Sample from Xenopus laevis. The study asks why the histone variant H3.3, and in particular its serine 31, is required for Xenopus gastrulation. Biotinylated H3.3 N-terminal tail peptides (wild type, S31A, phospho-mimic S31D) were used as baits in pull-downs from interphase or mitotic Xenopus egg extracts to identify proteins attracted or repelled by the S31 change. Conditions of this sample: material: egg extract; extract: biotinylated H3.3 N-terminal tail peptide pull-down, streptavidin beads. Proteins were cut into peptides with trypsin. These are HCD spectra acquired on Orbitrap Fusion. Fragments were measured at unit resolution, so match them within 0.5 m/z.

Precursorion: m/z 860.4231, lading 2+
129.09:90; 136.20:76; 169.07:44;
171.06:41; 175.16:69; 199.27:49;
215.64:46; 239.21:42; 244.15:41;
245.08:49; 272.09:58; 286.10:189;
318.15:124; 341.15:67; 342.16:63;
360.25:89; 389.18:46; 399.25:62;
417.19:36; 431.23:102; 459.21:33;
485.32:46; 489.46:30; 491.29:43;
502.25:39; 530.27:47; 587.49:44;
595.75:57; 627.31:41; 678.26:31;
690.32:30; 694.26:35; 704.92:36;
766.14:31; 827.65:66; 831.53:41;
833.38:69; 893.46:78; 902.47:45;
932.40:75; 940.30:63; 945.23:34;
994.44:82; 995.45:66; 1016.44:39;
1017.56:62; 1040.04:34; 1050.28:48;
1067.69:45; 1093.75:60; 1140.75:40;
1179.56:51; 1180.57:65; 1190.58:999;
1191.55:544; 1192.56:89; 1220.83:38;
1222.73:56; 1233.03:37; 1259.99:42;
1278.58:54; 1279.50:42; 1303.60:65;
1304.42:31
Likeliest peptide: VADMLPVTAENFQER - almost certain, 99%
Elemental formula: C74H118N20O25S | Calculated mass: 1718.8298 Da | Intensity explained: 49% | Neutral mass: 1718.832 Da | Stretches of unproven order: V1-A2, A9-E14
Annotation: 1190.58 -> y10+, 1191.55 -> y10+ isotope, 286.10 -> b3+, 994.44 -> y8+, 893.46 -> y7+, 175.16 -> y1+, 995.45 -> y8+ isotope, 1303.60 -> y11+, 399.25 -> b4-H2O+, 530.27 -> b5+, 389.18 -> a4+, 171.06 -> b2+, 627.31 -> b6+, 502.25 -> a5+, 417.19 -> b4+, 1304.42 -> y11+ isotope